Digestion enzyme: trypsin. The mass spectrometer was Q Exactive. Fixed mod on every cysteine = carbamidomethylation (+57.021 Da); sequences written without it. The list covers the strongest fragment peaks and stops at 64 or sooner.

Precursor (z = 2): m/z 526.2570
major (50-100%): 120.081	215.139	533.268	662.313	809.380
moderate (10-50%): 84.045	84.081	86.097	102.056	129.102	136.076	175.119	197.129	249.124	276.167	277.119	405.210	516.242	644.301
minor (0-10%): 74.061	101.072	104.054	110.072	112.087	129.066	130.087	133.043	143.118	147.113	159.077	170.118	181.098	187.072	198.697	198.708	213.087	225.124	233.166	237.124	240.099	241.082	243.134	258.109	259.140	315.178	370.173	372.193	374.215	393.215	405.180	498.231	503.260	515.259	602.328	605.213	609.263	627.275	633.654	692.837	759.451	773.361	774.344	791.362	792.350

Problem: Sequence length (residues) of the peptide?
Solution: It contains 8 residues.

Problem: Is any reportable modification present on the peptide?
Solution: No modification to report.

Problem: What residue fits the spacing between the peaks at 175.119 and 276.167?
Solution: A gap of 101.048 fits threonine (T), residue mass 101.048.

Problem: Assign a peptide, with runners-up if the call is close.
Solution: EIFEQETR
How sure: secure, 99%
Alternatives: none

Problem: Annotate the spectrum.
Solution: 74.061 is imm T, 84.045 is imm E-H2O, 86.097 is imm L/I, 101.072 is imm Q, 102.056 is a1+, 112.087 is imm R-NH3, 120.081 is imm F, 175.119 is y1+, 215.139 is a2+, 225.124 is b2-H2O+, 240.099 is int EQ-H2O, 243.134 is b2+, 249.124 is int FE-CO, 258.109 is int EQ, 259.140 is y2-NH3+, 276.167 is y2+, 277.119 is int FE, 372.193 is b3-H2O+, 405.180 is int FEQ, 405.210 is y3+, 515.259 is y4-H2O+, 516.242 is y4-NH3+, 533.268 is y4+, 644.301 is y5-H2O+, 662.313 is y5+, 792.350 is y6-NH3+, 809.380 is y6+

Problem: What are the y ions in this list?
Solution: y1, y2, y3, y4, y5 and y6.

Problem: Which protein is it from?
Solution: DUF4491 family protein (FUT82_11545, A0A0B7H0J9, Treponema phagedenis), residues 74 to 81.